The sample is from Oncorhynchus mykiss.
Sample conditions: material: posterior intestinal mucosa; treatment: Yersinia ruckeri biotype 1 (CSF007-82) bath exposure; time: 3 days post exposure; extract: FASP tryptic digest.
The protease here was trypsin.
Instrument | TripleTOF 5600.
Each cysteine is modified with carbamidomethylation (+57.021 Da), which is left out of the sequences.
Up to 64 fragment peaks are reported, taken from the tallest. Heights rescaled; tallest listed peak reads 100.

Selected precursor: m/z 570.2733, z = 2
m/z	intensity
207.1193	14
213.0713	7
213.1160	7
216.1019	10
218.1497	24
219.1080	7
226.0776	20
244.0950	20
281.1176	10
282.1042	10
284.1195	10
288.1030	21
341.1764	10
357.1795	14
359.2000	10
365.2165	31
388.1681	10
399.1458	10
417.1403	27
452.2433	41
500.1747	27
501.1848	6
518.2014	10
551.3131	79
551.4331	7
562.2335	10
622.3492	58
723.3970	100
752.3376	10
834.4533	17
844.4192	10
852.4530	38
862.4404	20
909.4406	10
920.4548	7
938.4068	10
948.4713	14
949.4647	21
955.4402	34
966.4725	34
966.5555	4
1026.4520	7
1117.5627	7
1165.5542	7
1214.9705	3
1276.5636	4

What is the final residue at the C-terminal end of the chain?
Lysine, symbol K.

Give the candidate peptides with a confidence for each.
[Acetyl]-MNETAVSFAK, probability 0.99

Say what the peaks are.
{"y2": 218.1497, "y3": 365.2165, "y4": 452.2433, "y5": 551.3131, "y6": 622.3492, "y7": 723.3970, "y8": 852.4530, "y9": 966.4725, "b2": 288.1030, "b3": 417.1403, "b4": 518.2014, "y9-H2O": 948.4713, "y9-NH3": 949.4647, "b4-H2O": 500.1747}

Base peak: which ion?
The peak at m/z 723.3970 is assigned to y7, which represents the last 7 residues (TAVSFAK), charge 1+.

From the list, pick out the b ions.
b2, b3 and b4.